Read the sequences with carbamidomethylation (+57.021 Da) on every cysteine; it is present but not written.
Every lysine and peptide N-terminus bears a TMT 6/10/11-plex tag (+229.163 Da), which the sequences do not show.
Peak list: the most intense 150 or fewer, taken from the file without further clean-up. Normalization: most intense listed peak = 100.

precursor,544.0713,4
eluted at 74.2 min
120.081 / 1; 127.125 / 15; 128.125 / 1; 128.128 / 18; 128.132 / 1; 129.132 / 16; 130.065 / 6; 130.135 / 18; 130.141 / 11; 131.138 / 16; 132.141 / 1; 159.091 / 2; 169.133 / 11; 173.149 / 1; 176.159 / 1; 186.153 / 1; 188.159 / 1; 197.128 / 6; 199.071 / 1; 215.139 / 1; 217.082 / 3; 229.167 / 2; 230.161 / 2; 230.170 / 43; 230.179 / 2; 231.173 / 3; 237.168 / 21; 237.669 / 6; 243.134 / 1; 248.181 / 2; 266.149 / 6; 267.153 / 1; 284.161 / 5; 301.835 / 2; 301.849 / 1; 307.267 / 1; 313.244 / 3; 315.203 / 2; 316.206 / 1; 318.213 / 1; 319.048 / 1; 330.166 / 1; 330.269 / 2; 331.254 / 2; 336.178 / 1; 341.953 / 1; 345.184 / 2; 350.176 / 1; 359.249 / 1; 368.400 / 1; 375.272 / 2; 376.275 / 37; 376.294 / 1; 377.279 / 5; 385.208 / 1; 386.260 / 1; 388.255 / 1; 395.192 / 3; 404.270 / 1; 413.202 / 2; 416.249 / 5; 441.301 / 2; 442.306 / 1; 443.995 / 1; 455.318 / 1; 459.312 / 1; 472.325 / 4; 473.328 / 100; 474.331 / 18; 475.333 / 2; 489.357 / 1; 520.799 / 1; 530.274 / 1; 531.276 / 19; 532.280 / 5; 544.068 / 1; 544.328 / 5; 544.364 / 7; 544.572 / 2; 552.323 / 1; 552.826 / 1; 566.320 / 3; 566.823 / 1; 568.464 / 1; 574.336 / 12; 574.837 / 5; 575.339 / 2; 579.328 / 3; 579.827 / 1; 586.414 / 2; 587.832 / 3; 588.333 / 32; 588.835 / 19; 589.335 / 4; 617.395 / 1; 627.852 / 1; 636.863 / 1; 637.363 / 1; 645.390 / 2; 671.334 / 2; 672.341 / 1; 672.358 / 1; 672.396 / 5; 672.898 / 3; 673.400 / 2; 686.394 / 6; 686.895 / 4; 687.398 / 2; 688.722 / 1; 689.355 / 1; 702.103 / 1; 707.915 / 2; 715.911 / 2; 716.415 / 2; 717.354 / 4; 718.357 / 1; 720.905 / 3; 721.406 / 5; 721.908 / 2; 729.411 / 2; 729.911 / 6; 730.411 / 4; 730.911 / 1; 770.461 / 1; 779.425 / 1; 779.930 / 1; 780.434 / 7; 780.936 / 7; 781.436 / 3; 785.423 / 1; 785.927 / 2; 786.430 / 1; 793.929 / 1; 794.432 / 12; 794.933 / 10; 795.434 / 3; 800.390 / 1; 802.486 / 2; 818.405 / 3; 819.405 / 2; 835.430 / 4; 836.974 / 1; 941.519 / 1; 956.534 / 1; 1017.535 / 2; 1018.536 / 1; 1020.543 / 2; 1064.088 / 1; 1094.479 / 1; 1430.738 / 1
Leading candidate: WDWTKPVSELPK
Chance of being right: 99%
Mods: only the fixed ones; Formula: C95[13C]12H164N19[15N]3O25; Error: +0.4 ppm; Matched intensity: 78%; Backbone bonds with an ion: 11 of 11; Protein match: Hemocyanin type 1 (A0A7R6RYX0); Residues: 1775-1786; Measured neutral mass: 2172.256 Da; Peptide ends: one end was not made by the enzyme
Annotation: {"127.125": "reporter ion", "128.125": "reporter ion", "128.128": "reporter ion", "128.132": "reporter ion", "129.132": "reporter ion", "130.135": "reporter ion", "130.141": "reporter ion", "131.138": "reporter ion", "132.141": "reporter ion isotope", "159.091": "imm. W", "169.133": "internal-PV-CO", "197.128": "internal-PV", "199.071": "internal-SE-H2O", "215.139": "internal-EL-CO", "217.082": "internal-SE", "230.170": "cleaved tag", "231.173": "cleaved tag isotope", "237.168": "y(2)++", "237.669": "y(2)++ isotope", "243.134": "internal-EL", "266.149": "internal-PVS-H2O", "267.153": "internal-PVS-H2O isotope", "284.161": "internal-PVS", "330.166": "internal-SEL", "359.249": "y(1)-NH3+", "376.275": "y(1)+", "377.279": "y(1)+ isotope", "388.255": "a(1)+", "413.202": "internal-PVSE", "416.249": "b(1)+", "441.301": "internal-TK-H2O", "442.306": "internal-TK-H2O isotope", "455.318": "y(2)-H2O+", "459.312": "internal-TK", "473.328": "y(2)+", "474.331": "y(2)+ isotope", "475.333": "y(2)+ 2nd isotope", "531.276": "b(2)+", "532.280": "b(2)+ isotope", "544.068": "precursor++++", "579.328": "b(5)-H2O++", "579.827": "b(5)-H2O++ isotope", "586.414": "y(3)+", "588.333": "b(5)++", "588.835": "b(5)++ isotope", "589.335": "b(5)++ 2nd isotope", "627.852": "b(6)-H2O++", "636.863": "b(6)++", "637.363": "b(6)++ isotope", "645.390": "internal-WTK", "686.394": "b(7)++", "686.895": "b(7)++ isotope", "687.398": "b(7)++ 2nd isotope", "689.355": "a(3)+", "717.354": "b(3)+", "718.357": "b(3)+ isotope", "720.905": "b(8)-H2O++", "721.406": "b(8)-H2O++ isotope", "721.908": "b(8)-H2O++ 2nd isotope", "729.911": "b(8)++", "730.411": "b(8)++ isotope", "730.911": "b(8)++ 2nd isotope", "785.423": "b(9)-H2O++", "785.927": "b(9)-H2O++ isotope", "786.430": "b(9)-H2O++ 2nd isotope", "794.432": "b(9)++", "794.933": "b(9)++ isotope", "795.434": "b(9)++ 2nd isotope", "800.390": "b(4)-H2O+", "802.486": "y(5)+", "818.405": "b(4)+", "819.405": "b(4)+ isotope"}

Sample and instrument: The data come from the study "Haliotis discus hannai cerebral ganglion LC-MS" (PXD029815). The material is from Haliotis discus hannai. Recorded for this sample: run type: fraction series; material: cerebral ganglion; time of day: 00:00 (group D) and 12:00 (group L) mixed in TMT set. Enzyme: trypsin. Fragment spectra were generated by HCD and measured on LTQ FT.